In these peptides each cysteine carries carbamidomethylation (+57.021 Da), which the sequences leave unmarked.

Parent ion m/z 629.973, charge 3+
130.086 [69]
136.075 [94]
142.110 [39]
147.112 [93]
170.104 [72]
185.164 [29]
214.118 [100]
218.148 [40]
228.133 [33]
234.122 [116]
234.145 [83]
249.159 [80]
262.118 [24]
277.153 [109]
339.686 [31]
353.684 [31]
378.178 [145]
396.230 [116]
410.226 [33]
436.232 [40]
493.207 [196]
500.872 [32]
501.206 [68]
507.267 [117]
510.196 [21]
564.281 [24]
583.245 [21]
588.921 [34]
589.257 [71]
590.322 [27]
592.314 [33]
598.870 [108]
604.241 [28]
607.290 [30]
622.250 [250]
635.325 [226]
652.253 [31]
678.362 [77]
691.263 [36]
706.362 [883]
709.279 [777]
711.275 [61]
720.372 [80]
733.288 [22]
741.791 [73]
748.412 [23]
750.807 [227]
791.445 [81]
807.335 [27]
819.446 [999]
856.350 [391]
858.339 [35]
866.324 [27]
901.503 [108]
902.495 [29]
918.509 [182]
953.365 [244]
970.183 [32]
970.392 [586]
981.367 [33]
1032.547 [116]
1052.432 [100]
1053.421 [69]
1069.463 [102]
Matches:
1. VQAHAGAALVNFSEDCAK - 99%
Elemental formula: C80H126N24O27S; Calculated mass: 1886.8945 Da; Backbone bonds with an ion: 15 of 17; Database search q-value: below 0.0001; Protein match: TOG domain-containing protein (100114314, A0A7M7G908); Taxon: Nasonia vitripennis; Measured neutral mass: 1886.897 Da
Fragment assignments: 130.086 [y1-NH3], 147.112 [y1], 214.118 [internal VN], 218.148 [y2], 228.133 [b2], 234.122 [internal NF-CO], 262.118 [internal NF], 353.684 [b8++], 378.178 [y3], 410.226 [b9++], 436.232 [b4], 493.207 [y4], 507.267 [b5], 564.281 [b6], 590.322 [b12++], 604.241 [y5-H2O], 622.250 [y5], 635.325 [b7], 691.263 [y6-H2O], 706.362 [b8], 709.279 [y6], 819.446 [b9], 856.350 [y7], 918.509 [b10], 953.365 [y8-NH3], 970.392 [y8], 1032.547 [b11], 1052.432 [y9-NH3], 1069.463 [y9]

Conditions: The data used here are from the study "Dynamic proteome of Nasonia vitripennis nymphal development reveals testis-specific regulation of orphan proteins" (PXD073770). Organism of origin: Nasonia vitripennis. The peptides come from proteins digested with trypsin. The data come from Q Exactive HF.